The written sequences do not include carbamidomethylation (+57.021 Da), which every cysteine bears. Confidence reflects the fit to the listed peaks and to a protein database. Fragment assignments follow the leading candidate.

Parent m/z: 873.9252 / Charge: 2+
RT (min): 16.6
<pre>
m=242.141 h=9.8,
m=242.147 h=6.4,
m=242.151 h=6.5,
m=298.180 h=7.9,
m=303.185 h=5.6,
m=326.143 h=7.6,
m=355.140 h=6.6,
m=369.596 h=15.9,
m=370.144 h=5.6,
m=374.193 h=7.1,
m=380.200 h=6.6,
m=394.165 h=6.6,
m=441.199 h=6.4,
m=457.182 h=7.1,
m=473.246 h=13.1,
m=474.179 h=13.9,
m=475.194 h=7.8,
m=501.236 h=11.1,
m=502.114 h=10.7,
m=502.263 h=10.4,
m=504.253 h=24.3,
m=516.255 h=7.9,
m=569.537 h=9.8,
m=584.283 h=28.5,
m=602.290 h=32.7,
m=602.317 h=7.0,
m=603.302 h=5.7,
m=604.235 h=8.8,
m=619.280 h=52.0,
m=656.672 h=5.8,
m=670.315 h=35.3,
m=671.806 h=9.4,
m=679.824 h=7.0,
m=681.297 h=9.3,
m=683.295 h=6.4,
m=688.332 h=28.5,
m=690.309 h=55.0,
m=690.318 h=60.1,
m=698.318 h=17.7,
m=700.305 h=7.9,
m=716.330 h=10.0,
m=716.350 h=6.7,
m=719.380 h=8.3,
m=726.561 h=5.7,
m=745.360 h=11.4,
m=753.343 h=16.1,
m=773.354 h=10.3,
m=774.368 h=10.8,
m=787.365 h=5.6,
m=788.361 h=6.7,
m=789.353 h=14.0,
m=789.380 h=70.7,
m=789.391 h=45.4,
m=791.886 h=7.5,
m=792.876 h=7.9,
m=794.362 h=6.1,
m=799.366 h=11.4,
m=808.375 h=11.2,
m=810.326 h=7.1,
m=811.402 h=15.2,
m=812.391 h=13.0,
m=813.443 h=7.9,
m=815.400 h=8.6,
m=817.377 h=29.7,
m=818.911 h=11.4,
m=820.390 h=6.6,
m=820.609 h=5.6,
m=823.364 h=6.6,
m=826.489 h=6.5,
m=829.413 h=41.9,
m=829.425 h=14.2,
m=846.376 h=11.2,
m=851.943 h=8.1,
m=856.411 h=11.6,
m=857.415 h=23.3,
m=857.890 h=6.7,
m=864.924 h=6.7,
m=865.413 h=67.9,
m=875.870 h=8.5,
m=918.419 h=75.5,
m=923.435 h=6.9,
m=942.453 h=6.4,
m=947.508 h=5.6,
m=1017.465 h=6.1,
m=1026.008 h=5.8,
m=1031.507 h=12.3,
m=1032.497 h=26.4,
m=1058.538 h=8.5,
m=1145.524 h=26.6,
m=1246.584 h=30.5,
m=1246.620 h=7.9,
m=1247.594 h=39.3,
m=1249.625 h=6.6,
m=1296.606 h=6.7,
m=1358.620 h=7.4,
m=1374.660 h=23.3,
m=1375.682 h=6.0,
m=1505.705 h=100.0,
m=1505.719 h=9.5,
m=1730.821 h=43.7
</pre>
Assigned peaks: 504.253 (y5+); 619.280 (y6+ +D); 690.318 (y7+ +A); 789.380 (y8+ +V); 918.419 (y9+ +E); 1031.507 (y10+ +L); 516.255 (y10++); 1246.584 (y12+ +TN); 1374.660 (y13+ +Q); 1505.705 (y14+ +M); 753.343 (y14++); 817.377 (y15++ +Q); 242.151 (b2+ +IQ); 501.236 (b4+ +MQ); 602.290 (b5+ +T); 716.330 (b6+ +N); 829.425 (b7+ +L); 808.375 (y15-H2O++); 584.283 (b5-H2O+); 698.318 (b6-H2O+); 811.402 (b7-H2O+); 812.391 (b7-NH3+); 864.924 (precursor-H2O++); 865.413 (precursor-NH3++); 475.194 (internal MQTN); 1247.594 (y12+ 13C)
Match: IQMQTNLEVADNSGAR (confidence 99%)
Mods: none; Elemental formula: C70H119N23O27S; Precursor error: -0.5 ppm; Explained intensity: 48%; Cleavages seen: 11 of 15; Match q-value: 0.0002; Protein: Large ribosomal subunit protein uL14 (rplN, Q9A8U3); Species: Caulobacter vibrioides

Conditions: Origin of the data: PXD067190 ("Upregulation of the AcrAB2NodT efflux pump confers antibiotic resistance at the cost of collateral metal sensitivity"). The origin of the sample is Caulobacter vibrioides. Exponential cultures treated 1 h with 190 µM CuSO4, fixed in paraformaldehyde, lysed by cell disruption with SDS; FASP digestion; nanoElute C18 nano-LC on timsTOF Pro with PASEF acquisition. Sample conditions: material: whole cells (total protein fraction). The protein sample was treated with trypsin for digestion. Spectrometer: timsTOF Pro.